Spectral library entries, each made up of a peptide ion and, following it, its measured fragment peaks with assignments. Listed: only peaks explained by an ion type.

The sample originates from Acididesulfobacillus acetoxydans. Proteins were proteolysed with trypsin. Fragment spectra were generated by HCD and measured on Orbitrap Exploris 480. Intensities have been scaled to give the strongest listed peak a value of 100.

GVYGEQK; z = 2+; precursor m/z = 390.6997
    (101.072 7) imm. Q
    (129.103 100) a2
    (136.076 42) imm. Y
    (147.114 4) y1
    (157.098 14) b2
    (257.163 6) y2-H2O
    (258.147 10) y2-NH3
    (275.174 13) y2
    (312.656 10) y5++
    (350.139 6) int(YGE)
    (386.207 6) y3-H2O
    (404.217 3) y3
    (461.237 30) y4
    (478.197 5) int(YGEQ)
    (624.302 71) y5
Assignment confidence: near certain, 99%